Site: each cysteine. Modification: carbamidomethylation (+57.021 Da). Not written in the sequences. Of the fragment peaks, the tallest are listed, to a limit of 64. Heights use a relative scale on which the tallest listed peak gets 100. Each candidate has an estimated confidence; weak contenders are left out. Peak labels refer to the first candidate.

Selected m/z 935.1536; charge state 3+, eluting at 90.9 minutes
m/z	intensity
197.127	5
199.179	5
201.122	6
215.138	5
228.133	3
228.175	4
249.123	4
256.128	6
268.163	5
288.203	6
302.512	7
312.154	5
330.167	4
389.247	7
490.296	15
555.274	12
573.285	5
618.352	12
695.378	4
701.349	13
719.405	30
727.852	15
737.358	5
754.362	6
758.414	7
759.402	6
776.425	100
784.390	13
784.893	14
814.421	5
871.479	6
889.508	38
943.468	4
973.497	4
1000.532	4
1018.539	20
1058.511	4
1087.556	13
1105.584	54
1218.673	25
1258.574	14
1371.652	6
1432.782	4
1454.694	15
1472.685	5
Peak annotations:
y2 +LR	288.203
y3 +T	389.247
y4 +T	490.296
y5 +Q	618.352
y6 +T	719.405
y7 +G	776.425
y8 +L	889.508
y9 +E	1018.539
y10 +S	1105.584
y11 +L	1218.673
y13 +TL	1432.782
b6	573.285
b7 +Q	701.349
b8 +L	814.421
b9 +E	943.468
b10 +D	1058.511
b12 +EA	1258.574
b13 +L	1371.652
b14 +T	1472.685
y7-H2O	758.414
y7-NH3	759.402
y9-H2O	1000.532
y10-H2O	1087.556
b3-H2O	256.128
b6-H2O	555.274
b14-H2O	1454.694
internal LT-H2O	197.127
internal LS	201.122
internal LT	215.138
internal LSE-H2O	312.154
internal LSE	330.167
Likeliest peptide: ATTEGLQLEDEALTLLSELGTQTTLR (confident)
Molecular formula: C119H203N31O46
Calculated monoisotopic mass: 2802.4498 Da
Precursor mass error: -3.9 ppm
Intensity explained: 83%
Backbone bonds with an ion: 18 of 25
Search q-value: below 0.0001
Protein match: RuvB-like helicase (A0A7M7QZV2)
Protein's organism: Nasonia vitripennis
Neutral mass: 2802.439 Da

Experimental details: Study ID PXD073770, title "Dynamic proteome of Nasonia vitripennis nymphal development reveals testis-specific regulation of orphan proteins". Organism of origin: Nasonia vitripennis. Digested with trypsin. Mass spectrometer: Q Exactive HF.